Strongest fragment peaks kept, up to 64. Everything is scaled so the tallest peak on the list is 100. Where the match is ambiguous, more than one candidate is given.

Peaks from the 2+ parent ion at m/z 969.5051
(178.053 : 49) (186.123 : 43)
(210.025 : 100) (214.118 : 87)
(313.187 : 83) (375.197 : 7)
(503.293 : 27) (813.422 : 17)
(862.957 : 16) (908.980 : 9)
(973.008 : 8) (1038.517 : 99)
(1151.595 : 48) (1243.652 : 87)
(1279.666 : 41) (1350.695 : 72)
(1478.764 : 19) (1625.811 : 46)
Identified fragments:
y3 +AER: 375.20
y4 +K: 503.29
y9: 1038.52
y10 +L: 1151.60
y11 +Q: 1279.67
y12 +A: 1350.70
y13 +Q: 1478.76
y14 +F: 1625.81
y14++: 813.42
y15++ +V: 862.96
b2 +NV: 214.12
b3 +V: 313.19
a2: 186.12
Assignment: NVVFQAQLGTVYDKAER (99%)
Modifications: none
Formula: C86H136N24O27
Monoisotopic mass: 1937.0007 Da
Mass error: -2.6 ppm
Intensity explained: 71%
Bonds covered: 9 of 16
Species: Pseudomonas putida

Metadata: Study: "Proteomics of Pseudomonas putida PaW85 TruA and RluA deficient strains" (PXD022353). Organism of origin: Pseudomonas putida KT2440. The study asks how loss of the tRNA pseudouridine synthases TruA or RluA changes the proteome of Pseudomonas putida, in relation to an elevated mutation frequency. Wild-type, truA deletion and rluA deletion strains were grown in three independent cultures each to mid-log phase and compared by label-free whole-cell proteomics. Experimental condition: strain: PaW85 (KT2440 isogenic); material: whole cells; genotype: wild type; medium: M9 glucose + casamino acids; time: mid-log phase. Proteins were subjected to digestion with trypsin. The mass spectrometer was LTQ Orbitrap XL.